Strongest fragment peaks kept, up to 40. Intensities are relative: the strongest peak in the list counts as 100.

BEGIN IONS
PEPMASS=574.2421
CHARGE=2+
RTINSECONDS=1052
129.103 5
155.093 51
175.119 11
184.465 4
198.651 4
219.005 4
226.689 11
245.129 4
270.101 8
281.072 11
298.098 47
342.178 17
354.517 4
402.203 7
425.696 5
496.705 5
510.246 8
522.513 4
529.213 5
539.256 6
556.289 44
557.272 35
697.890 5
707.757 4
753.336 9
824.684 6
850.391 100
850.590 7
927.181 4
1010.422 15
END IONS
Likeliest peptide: HC(+57.02)PGGEGMFR
Estimated confidence: 0.99
Mods: carbamidomethylation on C2
Calculated monoisotopic mass: 1146.4699 Da
Precursor mass error: -0.2 ppm
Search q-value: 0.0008
From protein: WD repeat-containing protein 74 (WDR74, Q6RFH5)
Organism: Homo sapiens
Order taken from the database: G4-E6, G7-F9
Interpreted peaks:
y8: 850.391
b2: 298.098
y9: 1010.422
y1: 175.119
y7: 753.336
y4: 510.246
a2: 270.101
y9-H2O(2+): 496.705
y8(2+): 425.696
PGGEGM internal: 529.213

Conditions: Sampled organism(s): Homo sapiens. enzyme=trypsin. Instrument: Orbitrap Exploris 480 (fragmentation by HCD).